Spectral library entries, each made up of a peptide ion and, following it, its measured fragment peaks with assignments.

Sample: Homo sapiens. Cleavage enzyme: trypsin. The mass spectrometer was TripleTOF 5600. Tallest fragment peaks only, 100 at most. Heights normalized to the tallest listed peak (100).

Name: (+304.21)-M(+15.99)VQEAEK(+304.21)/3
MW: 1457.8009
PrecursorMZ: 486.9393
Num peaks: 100
101.071 5 imm(Q)
102.055 5 imm(E)
129.064 3
129.105 3
130.085 2
139.089 5
141.094 8
143.104 10
144.111 2
145.104 8
147.108 8
149.117 4
153.109 18
155.081 4
157.098 3
158.082 4
159.101 3
160.087 5
161.109 4
162.094 7
163.101 3
165.117 3
166.103 4
173.091 4
175.122 2
180.629 3
183.076 2
187.126 2
191.098 4
201.088 7
201.183 25
203.182 9
205.191 11
211.107 3
212.104 2
219.114 2
219.193 15
221.193 4
223.200 2
226.628 8
228.136 9
229.126 3
230.113 3
233.134 2
240.096 2
241.085 6
241.138 2
248.156 6
252.676 2
258.109 8
258.151 3
266.119 2
269.145 4
276.164 2
279.197 2
284.676 2
298.156 3
304.224 4
305.209 23 whole tag
308.192 3
312.118 2
312.151 2
340.142 3
340.185 4
342.161 2
344.165 3
344.257 2
357.174 2 internal VQE
360.252 3
361.268 2
362.174 2
383.227 3
388.249 30
425.227 2
434.255 2
450.326 2
451.241 6
451.314 35 y1
452.245 100 b1
459.320 5
459.322 3
469.283 2
523.318 5 a2
538.358 2
550.310 2
551.315 21 b2
562.352 10
568.340 2
580.356 19 y2
615.360 5
635.401 2
649.317 2
651.396 15 y3
679.370 9 b3
744.415 6 b4-CH4SO
762.415 2
780.443 11
791.384 2 b4-NH3
808.412 11 b4
891.492 2
P(correct): 99%

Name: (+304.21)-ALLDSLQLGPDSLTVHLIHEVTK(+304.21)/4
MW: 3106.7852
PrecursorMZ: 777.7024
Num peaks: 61
101.073 28
110.071 27 imm(H)
145.100 19
147.109 18
201.183 49
203.184 17
213.090 17
219.192 23
242.147 15 internal LQ
251.152 19
270.104 23
298.139 17 internal LDS-H2O
300.121 12
305.207 19
316.150 19 internal LDS
376.248 72 b1
402.759 20
450.267 14 y5-H2O^2+
451.268 26 internal LTVH
451.327 24 y1
459.286 10
461.333 14 a2
489.334 92 b2
552.363 56 y2
602.428 48 b3
631.701 14 y14^3+
651.365 20
651.428 31 y3
717.436 57 b4
786.455 100 b5-H2O
787.483 32
804.458 63 b5
804.519 24
805.481 49
841.480 14
899.543 20 b6-H2O
917.544 77 b6
947.031 25 y14^2+
975.543 44 y15^2+
976.060 40
1018.639 10
1027.625 10 b7-H2O
1030.612 24 y6
1045.570 36
1045.635 55 b7
1047.666 7
1087.577 7
1088.638 7
1143.567 7
1146.629 11
1159.704 14
1215.730 12 b9
1281.755 10
1399.765 7
1461.758 7
1461.836 6
1480.862 7 y10
1518.792 3
1518.863 3
1590.870 4
2063.187 17 y16
P(correct): 99%

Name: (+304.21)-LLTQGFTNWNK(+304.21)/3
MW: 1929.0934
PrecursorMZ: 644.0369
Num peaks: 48
136.076 16
141.098 23
145.096 19
159.093 19 imm(W)
176.116 10
201.184 47
205.190 10
219.197 16
221.202 10
227.124 16
270.112 10
305.160 10
305.212 19 whole tag
367.707 6 y3-NH3^2+
399.159 7
418.296 55 b1
420.231 13
451.315 62 y1
475.328 10
531.382 29 b2
548.369 32
565.370 26 y2
614.401 13
632.425 10 b3
632.684 10
635.346 10
683.389 11
751.448 16 y3
774.465 10
812.417 6
817.460 6
817.514 10 b5
818.489 6
850.560 6
869.427 23
964.534 9
966.518 3 y5
981.523 6
982.519 33
1091.532 6
1144.613 3
1144.665 5
1146.609 6
1179.688 7 b8
1180.637 6
1286.730 100
1349.688 3
1365.802 3
P(correct): 99%

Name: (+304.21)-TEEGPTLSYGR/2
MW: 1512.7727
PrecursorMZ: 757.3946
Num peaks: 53
147.106 4
158.090 6 y1-NH3
160.085 5
162.093 4
163.094 2
173.099 3
201.186 4
203.183 4
219.191 7
362.271 3
388.254 4
406.255 2 b1
421.237 2
423.223 2
459.299 2
465.292 2
479.272 2
482.226 2 y4
539.335 2
601.352 3
615.397 2
626.375 2
655.505 4
664.335 4 b3
670.289 3
748.386 8 precursor-H2O^2+
793.421 3 y7
850.438 14 y8
890.504 2
919.525 2
962.497 2
979.486 4 y9
980.518 2
996.529 3
1004.608 2
1032.543 2 b7
1097.033 2
1101.592 2 b8-H2O
1108.502 2 y10
1109.489 4
1110.561 2
1166.586 2
1209.559 14
1209.674 4
1211.536 2
1211.611 3
1354.688 2
1365.677 2
1368.642 3
1368.741 2
1370.698 2
1372.694 5
1513.771 100 precursor
P(correct): 99%

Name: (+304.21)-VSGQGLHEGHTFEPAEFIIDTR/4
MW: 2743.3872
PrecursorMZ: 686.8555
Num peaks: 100
110.074 27 imm(H)
136.078 7
141.100 22
143.104 6
145.106 9
147.110 12
149.119 4
153.107 6
158.099 6
162.094 3
169.099 13 internal PA
173.095 3
175.121 18 y1
201.098 8
201.183 16
203.189 8
205.193 6
209.096 3
219.195 12
221.126 7
221.195 4
231.111 4
232.143 6
233.164 5
245.124 3
249.095 3
249.125 7 internal TF
259.135 4 y2-NH3
276.169 100 y2
277.120 8 internal FE
278.128 4
296.140 4
298.139 12 internal EPA
305.209 13
314.194 3
323.223 6
330.145 3 internal SGQG
344.191 3
348.153 3
356.165 3
374.170 4 y3-NH3
376.281 5 a1
391.197 11 y3
404.278 22 b1
417.210 4
418.294 3
425.184 3
442.270 7
445.217 6
451.322 10
454.912 3
473.295 5 b2-H2O
491.302 7
492.285 3 b7^2+
503.603 3
504.275 17 y4
508.289 5
530.319 3 b3-H2O
531.289 5 y9^2+
548.306 3
556.311 8
557.298 3
562.291 3
565.356 4
585.331 4
594.313 3 b14^3+
594.639 5
617.368 21 y5
639.847 3
655.373 3
661.343 4
676.408 3 b4
682.361 6 precursor-H2O^4+
695.381 8
704.367 3 b11^2+
709.332 3
733.414 10 b5
764.425 15 y6
765.452 8
818.509 3 a6
828.470 3
833.429 3 b13-H2O^2+
846.509 4 b6
847.514 5
871.450 3
875.454 3 y7-H2O
893.485 13 y7
894.469 6
964.513 9 y8
965.464 4
1061.560 31 y9
1111.588 4
1115.607 3
1129.474 3
1190.612 2 y10
1306.665 5 b10
1407.747 3 b11
1554.796 3 b12
1683.823 7
1683.848 14 b13
P(correct): 99%